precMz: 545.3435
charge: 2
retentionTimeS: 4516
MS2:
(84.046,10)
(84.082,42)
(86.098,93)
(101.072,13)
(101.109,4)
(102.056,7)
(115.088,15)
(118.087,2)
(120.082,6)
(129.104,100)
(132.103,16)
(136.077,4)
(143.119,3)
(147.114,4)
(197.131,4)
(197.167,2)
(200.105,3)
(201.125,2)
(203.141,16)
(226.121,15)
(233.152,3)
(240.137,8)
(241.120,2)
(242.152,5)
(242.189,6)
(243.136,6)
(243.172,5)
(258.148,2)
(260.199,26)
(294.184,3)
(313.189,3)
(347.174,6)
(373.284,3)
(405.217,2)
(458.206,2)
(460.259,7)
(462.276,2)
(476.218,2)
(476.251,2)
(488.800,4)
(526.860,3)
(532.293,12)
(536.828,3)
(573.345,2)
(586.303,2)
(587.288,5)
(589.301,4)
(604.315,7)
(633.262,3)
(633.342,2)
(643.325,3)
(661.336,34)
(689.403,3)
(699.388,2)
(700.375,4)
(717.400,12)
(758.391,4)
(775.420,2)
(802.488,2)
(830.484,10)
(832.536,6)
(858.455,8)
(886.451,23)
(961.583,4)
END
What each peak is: y1 = 132.103, y2 = 260.199, y3 = 373.284, y7 = 832.536, y8 = 961.583, b2 = 258.148, b3 = 405.217, b4 = 476.251, b5 = 604.315, b6 = 717.400, b7 = 830.484, y2-H2O = 242.189, y2-NH3 = 243.172, b2-H2O = 240.137, b2-NH3 = 241.120, b5-H2O = 586.303, b5-NH3 = 587.288, b6-H2O = 699.388, b6-NH3 = 700.375, a1 = 101.109, a6 = 689.403, a7 = 802.488, prec-NH3²⁺ = 536.828, int(AQI) = 313.189, int(FAQ) = 347.174, int(FAQI) = 460.259, int(EFAQ) = 476.218, immonium E-H2O = 84.046, immonium K-NH3 = 84.082, immonium L/I = 86.098, immonium Q = 101.072, immonium E = 102.056, immonium F = 120.082
Assignment: KEFAQIIKI
Probability correct: 99%
Could also be: none found
Chemical formula: C52H88N12O13
Monoisotopic mass: 1088.6594 Da
Error: +12.0 ppm
Explained intensity: 52%
Cleavages seen: 8 of 8
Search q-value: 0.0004
Source protein: Fumarate hydratase, mitochondrial (FH, P07954)
Neutral mass: 1088.672 Da
Residues the ladder does not order: none
Probable co-eluting peptide: RLFDEPQLA/2 at m/z 544.80, with y2 = 203.141, b4 = 532.293, b5 = 661.336, b6 = 758.391, b7 = 886.451

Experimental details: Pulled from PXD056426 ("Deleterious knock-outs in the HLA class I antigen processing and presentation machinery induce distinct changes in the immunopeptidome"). Sample: Homo sapiens. Recorded for this sample: strain: HAP1; material: cultured cells; extract: HLA class I immunopeptides (W6/32 immunoprecipitation). Take into account that no protease digestion was applied to these peptides. Tandem mass spectra were obtained on Q Exactive HF by means of HCD fragmentation.